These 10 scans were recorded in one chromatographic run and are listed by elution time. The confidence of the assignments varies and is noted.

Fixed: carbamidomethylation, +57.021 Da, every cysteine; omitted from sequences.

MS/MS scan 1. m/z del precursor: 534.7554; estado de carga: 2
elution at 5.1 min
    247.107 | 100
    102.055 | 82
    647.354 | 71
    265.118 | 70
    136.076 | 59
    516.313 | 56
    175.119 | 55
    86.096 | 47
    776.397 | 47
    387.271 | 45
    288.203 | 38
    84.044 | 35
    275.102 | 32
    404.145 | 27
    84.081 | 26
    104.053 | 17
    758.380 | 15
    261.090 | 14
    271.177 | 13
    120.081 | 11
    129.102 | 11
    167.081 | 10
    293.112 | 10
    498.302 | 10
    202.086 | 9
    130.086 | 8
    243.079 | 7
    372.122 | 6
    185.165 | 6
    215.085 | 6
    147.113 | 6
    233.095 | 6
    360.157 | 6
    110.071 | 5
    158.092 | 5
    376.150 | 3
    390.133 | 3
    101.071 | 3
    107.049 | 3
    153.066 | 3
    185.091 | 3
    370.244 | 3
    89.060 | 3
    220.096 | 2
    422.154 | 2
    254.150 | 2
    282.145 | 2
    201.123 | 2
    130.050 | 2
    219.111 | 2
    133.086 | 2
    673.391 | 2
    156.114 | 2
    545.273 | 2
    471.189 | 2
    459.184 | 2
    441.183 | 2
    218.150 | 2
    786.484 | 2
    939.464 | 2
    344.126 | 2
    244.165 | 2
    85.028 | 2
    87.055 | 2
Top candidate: EYEMEVIR (high)
From protein: Carbamoyl phosphate synthase large chain (carB, O25577); Taxon: Helicobacter pylori
Annotated peaks:
    247.107 | 100 [none]
    102.055 | 82 [a1]
    647.354 | 71 [y5]
    265.118 | 70 [a2]
    136.076 | 59 [imm Y]
    516.313 | 56 [y4]
    175.119 | 55 [y1]
    86.096 | 47 [imm L/I]
    776.397 | 47 [y6]
    387.271 | 45 [y3]
    288.203 | 38 [y2]
    84.044 | 35 [imm E-H2O]
    275.102 | 32 [b2-H2O]
    404.145 | 27 [b3-H2O]
    84.081 | 26 [none]
    104.053 | 17 [imm M]
    758.380 | 15 [y6-H2O]
    261.090 | 14 [int. EM]
    271.177 | 13 [y2-NH3]
    120.081 | 11 [none]
    129.102 | 11 [none]
    167.081 | 10 [none]
    293.112 | 10 [b2]
    498.302 | 10 [y4-H2O]
    202.086 | 9 [none]
    130.086 | 8 [none]
    243.079 | 7 [int. EM-H2O]
    372.122 | 6 [int. EME-H2O]
    185.165 | 6 [none]
    215.085 | 6 [none]
    147.113 | 6 [none]
    233.095 | 6 [int. EM-CO]
    360.157 | 6 [int. MEV]
    110.071 | 5 [none]
    158.092 | 5 [y1-NH3]
    376.150 | 3 [none]
    390.133 | 3 [int. EME]
    101.071 | 3 [none]
    107.049 | 3 [none]
    153.066 | 3 [none]
    185.091 | 3 [none]
    370.244 | 3 [y3-NH3]
    89.060 | 3 [none]
    220.096 | 2 [none]
    422.154 | 2 [b3]
    254.150 | 2 [none]
    282.145 | 2 [none]
    201.123 | 2 [none]
    130.050 | 2 [none]
    219.111 | 2 [none]
    133.086 | 2 [none]
    673.391 | 2 [none]
    156.114 | 2 [none]
    545.273 | 2 [none]
    471.189 | 2 [none]
    459.184 | 2 [none]
    441.183 | 2 [none]
    218.150 | 2 [none]
    786.484 | 2 [none]
    939.464 | 2 [y7]
    344.126 | 2 [none]
    244.165 | 2 [none]
    85.028 | 2 [none]
    87.055 | 2 [none]

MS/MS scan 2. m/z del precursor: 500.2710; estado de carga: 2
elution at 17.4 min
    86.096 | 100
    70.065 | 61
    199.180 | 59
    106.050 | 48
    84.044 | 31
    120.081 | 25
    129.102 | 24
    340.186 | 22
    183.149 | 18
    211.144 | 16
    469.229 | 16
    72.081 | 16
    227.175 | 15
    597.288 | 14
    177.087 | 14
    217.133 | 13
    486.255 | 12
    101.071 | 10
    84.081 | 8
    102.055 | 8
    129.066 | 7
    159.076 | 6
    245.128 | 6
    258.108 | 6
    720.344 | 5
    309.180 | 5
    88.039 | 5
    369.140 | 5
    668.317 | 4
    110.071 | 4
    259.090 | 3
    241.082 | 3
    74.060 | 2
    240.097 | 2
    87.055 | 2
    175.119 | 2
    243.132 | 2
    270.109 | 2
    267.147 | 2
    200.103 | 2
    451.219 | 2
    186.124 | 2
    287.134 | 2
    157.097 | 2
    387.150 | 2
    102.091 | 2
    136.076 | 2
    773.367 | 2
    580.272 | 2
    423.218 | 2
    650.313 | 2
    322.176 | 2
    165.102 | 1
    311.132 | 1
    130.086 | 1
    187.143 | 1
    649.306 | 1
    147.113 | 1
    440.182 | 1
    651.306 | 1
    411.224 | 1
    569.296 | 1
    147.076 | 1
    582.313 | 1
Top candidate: LIPLEEQAS (medium)
Annotated peaks:
    86.096 | 100 [imm L/I]
    70.065 | 61 [imm P]
    199.180 | 59 [a2]
    106.050 | 48 [y1]
    84.044 | 31 [imm E-H2O]
    120.081 | 25 [none]
    129.102 | 24 [none]
    340.186 | 22 [int. PLE]
    183.149 | 18 [int. IP-CO]
    211.144 | 16 [int. IP]
    469.229 | 16 [int. PLEE]
    72.081 | 16 [none]
    227.175 | 15 [b2]
    597.288 | 14 [int. PLEEQ]
    177.087 | 14 [y2]
    217.133 | 13 [none]
    486.255 | 12 [none]
    101.071 | 10 [imm Q]
    84.081 | 8 [none]
    102.055 | 8 [imm E]
    129.066 | 7 [none]
    159.076 | 6 [y2-H2O]
    245.128 | 6 [none]
    258.108 | 6 [int. EQ]
    720.344 | 5 [none]
    309.180 | 5 [none]
    88.039 | 5 [y1-H2O]
    369.140 | 5 [int. EEQ-H2O]
    668.317 | 4 [none]
    110.071 | 4 [none]
    259.090 | 3 [none]
    241.082 | 3 [none]
    74.060 | 2 [none]
    240.097 | 2 [int. EQ-H2O]
    87.055 | 2 [none]
    175.119 | 2 [none]
    243.132 | 2 [int. LE]
    270.109 | 2 [none]
    267.147 | 2 [none]
    200.103 | 2 [int. QA]
    451.219 | 2 [none]
    186.124 | 2 [none]
    287.134 | 2 [y3-H2O]
    157.097 | 2 [none]
    387.150 | 2 [int. EEQ]
    102.091 | 2 [none]
    136.076 | 2 [none]
    773.367 | 2 [y7]
    580.272 | 2 [none]
    423.218 | 2 [none]
    650.313 | 2 [none]
    322.176 | 2 [int. PLE-H2O]
    165.102 | 1 [none]
    311.132 | 1 [none]
    130.086 | 1 [none]
    187.143 | 1 [none]
    649.306 | 1 [none]
    147.113 | 1 [none]
    440.182 | 1 [none]
    651.306 | 1 [none]
    411.224 | 1 [none]
    569.296 | 1 [none]
    147.076 | 1 [none]
    582.313 | 1 [none]

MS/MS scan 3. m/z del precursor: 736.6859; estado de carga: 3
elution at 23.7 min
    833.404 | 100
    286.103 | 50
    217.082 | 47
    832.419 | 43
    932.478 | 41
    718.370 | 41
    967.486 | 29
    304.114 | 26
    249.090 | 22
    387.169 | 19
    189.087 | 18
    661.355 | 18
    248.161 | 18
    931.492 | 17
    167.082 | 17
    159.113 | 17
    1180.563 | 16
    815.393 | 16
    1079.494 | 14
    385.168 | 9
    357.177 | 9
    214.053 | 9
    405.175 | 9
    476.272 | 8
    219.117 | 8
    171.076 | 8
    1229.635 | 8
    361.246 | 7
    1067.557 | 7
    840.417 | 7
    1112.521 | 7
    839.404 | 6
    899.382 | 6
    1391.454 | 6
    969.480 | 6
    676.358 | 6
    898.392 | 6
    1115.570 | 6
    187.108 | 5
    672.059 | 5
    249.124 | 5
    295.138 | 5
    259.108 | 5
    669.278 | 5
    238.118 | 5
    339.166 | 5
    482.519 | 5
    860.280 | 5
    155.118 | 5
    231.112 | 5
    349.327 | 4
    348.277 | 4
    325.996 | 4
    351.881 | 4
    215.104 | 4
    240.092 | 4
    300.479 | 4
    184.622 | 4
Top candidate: TDSVSNGPSALTM(ox)VNGGQDLTK (fairly high)
From protein: Flagellin A (flaA, P0A0S1); Taxon: Helicobacter pylori
Annotated peaks:
    833.404 | 100 [none]
    286.103 | 50 [b3-H2O]
    217.082 | 47 [b2]
    832.419 | 43 [y8]
    932.478 | 41 [none]
    718.370 | 41 [y7]
    967.486 | 29 [none]
    304.114 | 26 [b3]
    249.090 | 22 [int. TM(ox)]
    387.169 | 19 [none]
    189.087 | 18 [a2]
    661.355 | 18 [y6]
    248.161 | 18 [y2]
    931.492 | 17 [y9]
    167.082 | 17 [none]
    159.113 | 17 [int. SV-CO]
    1180.563 | 16 [none]
    815.393 | 16 [y8-NH3]
    1079.494 | 14 [none]
    385.168 | 9 [b4-H2O]
    357.177 | 9 [int. QDL]
    214.053 | 9 [none]
    405.175 | 9 [none]
    476.272 | 8 [y4]
    219.117 | 8 [none]
    171.076 | 8 [none]
    1229.635 | 8 [none]
    361.246 | 7 [y3]
    1067.557 | 7 [none]
    840.417 | 7 [none]
    1112.521 | 7 [b12-H2O]
    839.404 | 6 [none]
    899.382 | 6 [b10-NH3]
    1391.454 | 6 [none]
    969.480 | 6 [none]
    676.358 | 6 [none]
    898.392 | 6 [b10-H2O]
    1115.570 | 6 [y11-CH4SO]
    187.108 | 5 [int. SV]
    672.059 | 5 [none]
    249.124 | 5 [none]
    295.138 | 5 [none]
    259.108 | 5 [none]
    669.278 | 5 [none]
    238.118 | 5 [none]
    339.166 | 5 [none]
    482.519 | 5 [none]
    860.280 | 5 [none]
    155.118 | 5 [none]
    231.112 | 5 [none]
    349.327 | 4 [none]
    348.277 | 4 [none]
    325.996 | 4 [none]
    351.881 | 4 [none]
    215.104 | 4 [none]
    240.092 | 4 [none]
    300.479 | 4 [none]
    184.622 | 4 [none]

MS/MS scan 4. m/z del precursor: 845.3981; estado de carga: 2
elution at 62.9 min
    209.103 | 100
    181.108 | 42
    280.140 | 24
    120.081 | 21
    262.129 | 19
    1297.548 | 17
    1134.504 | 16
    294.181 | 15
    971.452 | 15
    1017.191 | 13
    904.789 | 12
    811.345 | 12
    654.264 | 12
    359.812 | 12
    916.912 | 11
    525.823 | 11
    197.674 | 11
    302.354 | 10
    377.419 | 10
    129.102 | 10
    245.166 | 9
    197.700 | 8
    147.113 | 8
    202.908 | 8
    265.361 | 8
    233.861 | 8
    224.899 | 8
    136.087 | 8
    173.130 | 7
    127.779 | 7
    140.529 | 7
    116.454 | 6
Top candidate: HAALYYGESQFEFK (high)
From protein: Urease accessory protein UreE (ureE, Q09064); Taxon: Helicobacter pylori
Annotated peaks:
    209.103 | 100 [b2]
    181.108 | 42 [a2]
    280.140 | 24 [b3]
    120.081 | 21 [imm F]
    262.129 | 19 [b3-H2O]
    1297.548 | 17 [none]
    1134.504 | 16 [y9]
    294.181 | 15 [y2]
    971.452 | 15 [y8]
    1017.191 | 13 [none]
    904.789 | 12 [none]
    811.345 | 12 [none]
    654.264 | 12 [none]
    359.812 | 12 [none]
    916.912 | 11 [none]
    525.823 | 11 [none]
    197.674 | 11 [none]
    302.354 | 10 [none]
    377.419 | 10 [none]
    129.102 | 10 [y1-H2O]
    245.166 | 9 [none]
    197.700 | 8 [none]
    147.113 | 8 [y1]
    202.908 | 8 [none]
    265.361 | 8 [none]
    233.861 | 8 [none]
    224.899 | 8 [none]
    136.087 | 8 [none]
    173.130 | 7 [none]
    127.779 | 7 [none]
    140.529 | 7 [none]
    116.454 | 6 [none]

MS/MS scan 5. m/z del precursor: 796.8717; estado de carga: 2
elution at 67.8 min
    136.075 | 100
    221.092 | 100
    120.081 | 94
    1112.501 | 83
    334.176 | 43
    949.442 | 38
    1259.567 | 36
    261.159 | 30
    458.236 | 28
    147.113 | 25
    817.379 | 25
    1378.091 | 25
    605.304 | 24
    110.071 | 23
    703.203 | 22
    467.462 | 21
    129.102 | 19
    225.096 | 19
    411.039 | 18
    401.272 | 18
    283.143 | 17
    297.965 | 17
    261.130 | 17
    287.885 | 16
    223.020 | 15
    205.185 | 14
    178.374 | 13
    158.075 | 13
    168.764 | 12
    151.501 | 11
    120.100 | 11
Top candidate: YGLFYDQTFSSHK (high)
Annotated peaks:
    136.075 | 100 [imm Y]
    221.092 | 100 [b2]
    120.081 | 94 [imm F]
    1112.501 | 83 [y9]
    334.176 | 43 [b3]
    949.442 | 38 [y8]
    1259.567 | 36 [y10]
    261.159 | 30 [int. LF]
    458.236 | 28 [y4]
    147.113 | 25 [y1]
    817.379 | 25 [y7-NH3]
    1378.091 | 25 [none]
    605.304 | 24 [y5]
    110.071 | 23 [imm H]
    703.203 | 22 [none]
    467.462 | 21 [none]
    129.102 | 19 [y1-H2O]
    225.096 | 19 [int. SH]
    411.039 | 18 [none]
    401.272 | 18 [none]
    283.143 | 17 [none]
    297.965 | 17 [none]
    261.130 | 17 [none]
    287.885 | 16 [none]
    223.020 | 15 [none]
    205.185 | 14 [none]
    178.374 | 13 [none]
    158.075 | 13 [none]
    168.764 | 12 [none]
    151.501 | 11 [none]
    120.100 | 11 [none]

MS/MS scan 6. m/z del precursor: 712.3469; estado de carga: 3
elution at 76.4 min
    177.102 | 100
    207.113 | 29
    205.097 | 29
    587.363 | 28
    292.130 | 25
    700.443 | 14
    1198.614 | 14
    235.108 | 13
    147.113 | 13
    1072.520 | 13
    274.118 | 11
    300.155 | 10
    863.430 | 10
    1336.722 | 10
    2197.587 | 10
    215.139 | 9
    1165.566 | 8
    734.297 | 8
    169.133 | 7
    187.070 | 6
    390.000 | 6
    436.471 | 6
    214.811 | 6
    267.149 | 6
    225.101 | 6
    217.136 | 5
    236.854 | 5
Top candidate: GFSFFDVHSNCHINLGRK (fairly high)
Annotated peaks:
    177.102 | 100 [a2]
    207.113 | 29 [int. FS-CO]
    205.097 | 29 [b2]
    587.363 | 28 [y5]
    292.130 | 25 [b3]
    700.443 | 14 [y6]
    1198.614 | 14 [y10]
    235.108 | 13 [int. FS]
    147.113 | 13 [y1]
    1072.520 | 13 [none]
    274.118 | 11 [b3-H2O]
    300.155 | 10 [none]
    863.430 | 10 [none]
    1336.722 | 10 [none]
    2197.587 | 10 [none]
    215.139 | 9 [none]
    1165.566 | 8 [none]
    734.297 | 8 [none]
    169.133 | 7 [none]
    187.070 | 6 [none]
    390.000 | 6 [none]
    436.471 | 6 [none]
    214.811 | 6 [none]
    267.149 | 6 [none]
    225.101 | 6 [int. HS]
    217.136 | 5 [none]
    236.854 | 5 [none]

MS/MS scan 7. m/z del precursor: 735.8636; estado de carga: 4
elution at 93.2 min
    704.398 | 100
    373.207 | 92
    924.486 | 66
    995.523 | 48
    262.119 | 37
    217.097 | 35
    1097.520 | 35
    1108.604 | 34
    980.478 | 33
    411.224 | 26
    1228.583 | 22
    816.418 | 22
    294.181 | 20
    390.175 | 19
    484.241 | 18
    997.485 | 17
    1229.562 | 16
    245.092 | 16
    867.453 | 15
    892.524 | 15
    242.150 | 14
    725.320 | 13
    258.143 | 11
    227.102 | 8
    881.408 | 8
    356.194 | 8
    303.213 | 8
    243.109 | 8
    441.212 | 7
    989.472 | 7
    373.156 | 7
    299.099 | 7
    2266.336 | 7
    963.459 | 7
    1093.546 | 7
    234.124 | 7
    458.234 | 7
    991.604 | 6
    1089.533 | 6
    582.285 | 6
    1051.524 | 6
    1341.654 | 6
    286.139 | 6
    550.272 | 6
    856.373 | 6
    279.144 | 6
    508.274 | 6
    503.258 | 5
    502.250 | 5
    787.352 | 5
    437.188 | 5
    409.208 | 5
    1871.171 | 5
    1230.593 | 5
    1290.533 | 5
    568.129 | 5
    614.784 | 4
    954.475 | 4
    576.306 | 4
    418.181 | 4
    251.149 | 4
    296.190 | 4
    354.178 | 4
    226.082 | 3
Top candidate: FNQLLIHNNALSSM(ox)LMGSHSNIEPEK (fairly high)
From protein: Cytotoxin associated protein A (cagA, A0A286P179); Taxon: Helicobacter pylori
Annotated peaks:
    704.398 | 100 [none]
    373.207 | 92 [y3]
    924.486 | 66 [none]
    995.523 | 48 [none]
    262.119 | 37 [b2]
    217.097 | 35 [none]
    1097.520 | 35 [y10]
    1108.604 | 34 [none]
    980.478 | 33 [none]
    411.224 | 26 [none]
    1228.583 | 22 [y11]
    816.418 | 22 [y7]
    294.181 | 20 [none]
    390.175 | 19 [b3]
    484.241 | 18 [y4-H2O]
    997.485 | 17 [none]
    1229.562 | 16 [none]
    245.092 | 16 [b2-NH3]
    867.453 | 15 [none]
    892.524 | 15 [none]
    242.150 | 14 [none]
    725.320 | 13 [none]
    258.143 | 11 [y2-H2O]
    227.102 | 8 [none]
    881.408 | 8 [none]
    356.194 | 8 [int. NQL]
    303.213 | 8 [none]
    243.109 | 8 [none]
    441.212 | 7 [none]
    989.472 | 7 [none]
    373.156 | 7 [b3-NH3]
    299.099 | 7 [none]
    2266.336 | 7 [none]
    963.459 | 7 [none]
    1093.546 | 7 [none]
    234.124 | 7 [a2]
    458.234 | 7 [none]
    991.604 | 6 [none]
    1089.533 | 6 [none]
    582.285 | 6 [none]
    1051.524 | 6 [none]
    1341.654 | 6 [y12]
    286.139 | 6 [none]
    550.272 | 6 [none]
    856.373 | 6 [none]
    279.144 | 6 [none]
    508.274 | 6 [none]
    503.258 | 5 [b4]
    502.250 | 5 [y4]
    787.352 | 5 [none]
    437.188 | 5 [int. HNNA]
    409.208 | 5 [none]
    1871.171 | 5 [none]
    1230.593 | 5 [none]
    1290.533 | 5 [none]
    568.129 | 5 [none]
    614.784 | 4 [y11^2+]
    954.475 | 4 [none]
    576.306 | 4 [none]
    418.181 | 4 [none]
    251.149 | 4 [none]
    296.190 | 4 [none]
    354.178 | 4 [none]
    226.082 | 3 [none]

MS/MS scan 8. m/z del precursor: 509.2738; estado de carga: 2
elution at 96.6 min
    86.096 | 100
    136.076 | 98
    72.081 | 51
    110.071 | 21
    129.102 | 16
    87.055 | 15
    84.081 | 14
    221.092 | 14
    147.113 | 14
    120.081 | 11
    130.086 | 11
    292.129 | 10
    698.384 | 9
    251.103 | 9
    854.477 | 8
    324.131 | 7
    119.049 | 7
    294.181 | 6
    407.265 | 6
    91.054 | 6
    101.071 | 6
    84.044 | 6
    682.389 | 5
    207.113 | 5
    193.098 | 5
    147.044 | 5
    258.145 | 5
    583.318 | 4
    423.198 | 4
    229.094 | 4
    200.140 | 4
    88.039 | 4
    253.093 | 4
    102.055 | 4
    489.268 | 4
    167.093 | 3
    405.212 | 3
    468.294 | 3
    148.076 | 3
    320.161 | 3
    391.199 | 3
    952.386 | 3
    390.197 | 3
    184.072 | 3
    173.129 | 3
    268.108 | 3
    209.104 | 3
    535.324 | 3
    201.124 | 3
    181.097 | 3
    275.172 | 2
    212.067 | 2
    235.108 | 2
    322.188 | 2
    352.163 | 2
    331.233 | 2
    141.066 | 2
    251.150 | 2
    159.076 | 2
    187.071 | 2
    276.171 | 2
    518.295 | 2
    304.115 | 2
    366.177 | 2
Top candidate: YGVYQLFK (high)
Annotated peaks:
    86.096 | 100 [imm L/I]
    136.076 | 98 [imm Y]
    72.081 | 51 [imm V]
    110.071 | 21 [none]
    129.102 | 16 [y1-H2O]
    87.055 | 15 [none]
    84.081 | 14 [imm K-NH3]
    221.092 | 14 [b2]
    147.113 | 14 [y1]
    120.081 | 11 [imm F]
    130.086 | 11 [y1-NH3]
    292.129 | 10 [int. YQ]
    698.384 | 9 [y5]
    251.103 | 9 [none]
    854.477 | 8 [y7]
    324.131 | 7 [none]
    119.049 | 7 [none]
    294.181 | 6 [y2]
    407.265 | 6 [y3]
    91.054 | 6 [none]
    101.071 | 6 [imm Q]
    84.044 | 6 [imm Q-NH3]
    682.389 | 5 [none]
    207.113 | 5 [none]
    193.098 | 5 [a2]
    147.044 | 5 [none]
    258.145 | 5 [none]
    583.318 | 4 [none]
    423.198 | 4 [none]
    229.094 | 4 [none]
    200.140 | 4 [none]
    88.039 | 4 [none]
    253.093 | 4 [none]
    102.055 | 4 [none]
    489.268 | 4 [none]
    167.093 | 3 [none]
    405.212 | 3 [int. YQL]
    468.294 | 3 [none]
    148.076 | 3 [none]
    320.161 | 3 [b3]
    391.199 | 3 [int. VYQ]
    952.386 | 3 [none]
    390.197 | 3 [none]
    184.072 | 3 [none]
    173.129 | 3 [none]
    268.108 | 3 [none]
    209.104 | 3 [none]
    535.324 | 3 [y4]
    201.124 | 3 [none]
    181.097 | 3 [none]
    275.172 | 2 [none]
    212.067 | 2 [none]
    235.108 | 2 [none]
    322.188 | 2 [none]
    352.163 | 2 [none]
    331.233 | 2 [none]
    141.066 | 2 [none]
    251.150 | 2 [none]
    159.076 | 2 [none]
    187.071 | 2 [none]
    276.171 | 2 [y2-H2O]
    518.295 | 2 [y4-NH3]
    304.115 | 2 [none]
    366.177 | 2 [none]

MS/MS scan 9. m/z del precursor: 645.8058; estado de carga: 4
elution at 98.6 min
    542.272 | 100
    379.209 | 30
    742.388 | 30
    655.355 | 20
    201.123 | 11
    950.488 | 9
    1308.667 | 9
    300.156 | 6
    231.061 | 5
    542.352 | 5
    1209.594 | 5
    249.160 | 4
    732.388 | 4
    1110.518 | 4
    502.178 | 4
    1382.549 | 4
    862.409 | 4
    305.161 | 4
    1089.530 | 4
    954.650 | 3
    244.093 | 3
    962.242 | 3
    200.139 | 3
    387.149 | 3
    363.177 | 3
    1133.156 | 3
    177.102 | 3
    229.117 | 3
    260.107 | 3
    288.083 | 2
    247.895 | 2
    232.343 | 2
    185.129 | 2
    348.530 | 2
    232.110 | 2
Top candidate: LSFTHHNLCVVGDDDQSIYGFR (fairly high)
Annotated peaks:
    542.272 | 100 [y4]
    379.209 | 30 [y3]
    742.388 | 30 [y6]
    655.355 | 20 [y5]
    201.123 | 11 [b2]
    950.488 | 9 [b8]
    1308.667 | 9 [b11]
    300.156 | 6 [none]
    231.061 | 5 [int. DD]
    542.352 | 5 [none]
    1209.594 | 5 [b10]
    249.160 | 4 [none]
    732.388 | 4 [none]
    1110.518 | 4 [b9]
    502.178 | 4 [none]
    1382.549 | 4 [none]
    862.409 | 4 [none]
    305.161 | 4 [y2-NH3]
    1089.530 | 4 [none]
    954.650 | 3 [none]
    244.093 | 3 [int. DQ]
    962.242 | 3 [none]
    200.139 | 3 [none]
    387.149 | 3 [int. VGDD]
    363.177 | 3 [none]
    1133.156 | 3 [none]
    177.102 | 3 [none]
    229.117 | 3 [none]
    260.107 | 3 [int. CV]
    288.083 | 2 [int. GDD]
    247.895 | 2 [none]
    232.343 | 2 [none]
    185.129 | 2 [none]
    348.530 | 2 [none]
    232.110 | 2 [int. CV-CO]

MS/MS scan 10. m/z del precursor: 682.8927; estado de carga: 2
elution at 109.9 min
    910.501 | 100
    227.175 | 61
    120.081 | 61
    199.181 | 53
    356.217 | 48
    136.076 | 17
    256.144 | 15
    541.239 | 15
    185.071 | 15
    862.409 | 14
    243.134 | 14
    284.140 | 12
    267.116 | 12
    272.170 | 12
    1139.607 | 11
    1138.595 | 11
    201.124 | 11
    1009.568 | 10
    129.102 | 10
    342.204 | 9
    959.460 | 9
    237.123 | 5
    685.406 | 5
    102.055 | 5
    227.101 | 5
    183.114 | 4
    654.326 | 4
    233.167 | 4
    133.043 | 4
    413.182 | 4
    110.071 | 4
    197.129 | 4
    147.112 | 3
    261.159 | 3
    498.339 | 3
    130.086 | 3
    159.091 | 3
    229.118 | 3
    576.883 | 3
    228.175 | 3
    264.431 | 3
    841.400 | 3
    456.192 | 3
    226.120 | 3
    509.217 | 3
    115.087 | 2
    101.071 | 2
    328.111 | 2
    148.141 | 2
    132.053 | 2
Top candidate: ILEVPEGELLPR (fairly high)
Annotated peaks:
    910.501 | 100 [y8]
    227.175 | 61 [b2]
    120.081 | 61 [none]
    199.181 | 53 [a2]
    356.217 | 48 [b3]
    136.076 | 17 [none]
    256.144 | 15 [none]
    541.239 | 15 [none]
    185.071 | 15 [none]
    862.409 | 14 [none]
    243.134 | 14 [int. LE]
    284.140 | 12 [none]
    267.116 | 12 [none]
    272.170 | 12 [y2]
    1139.607 | 11 [none]
    1138.595 | 11 [none]
    201.124 | 11 [int. EV-CO]
    1009.568 | 10 [y9]
    129.102 | 10 [none]
    342.204 | 9 [int. LEV]
    959.460 | 9 [none]
    237.123 | 5 [none]
    685.406 | 5 [none]
    102.055 | 5 [imm E]
    227.101 | 5 [int. PE]
    183.114 | 4 [none]
    654.326 | 4 [none]
    233.167 | 4 [none]
    133.043 | 4 [none]
    413.182 | 4 [none]
    110.071 | 4 [none]
    197.129 | 4 [int. VP]
    147.112 | 3 [none]
    261.159 | 3 [none]
    498.339 | 3 [y4]
    130.086 | 3 [none]
    159.091 | 3 [none]
    229.118 | 3 [int. EV]
    576.883 | 3 [none]
    228.175 | 3 [none]
    264.431 | 3 [none]
    841.400 | 3 [none]
    456.192 | 3 [none]
    226.120 | 3 [none]
    509.217 | 3 [none]
    115.087 | 2 [none]
    101.071 | 2 [none]
    328.111 | 2 [none]
    148.141 | 2 [none]
    132.053 | 2 [none]

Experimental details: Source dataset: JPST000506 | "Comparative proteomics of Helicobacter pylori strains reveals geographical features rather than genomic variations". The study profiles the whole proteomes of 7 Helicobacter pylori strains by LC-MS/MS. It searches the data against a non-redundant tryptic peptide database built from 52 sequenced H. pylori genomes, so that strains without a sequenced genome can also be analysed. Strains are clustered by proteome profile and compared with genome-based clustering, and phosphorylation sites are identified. Conditions of this sample: organism: Helicobacter pylori. Digestion enzyme: trypsin.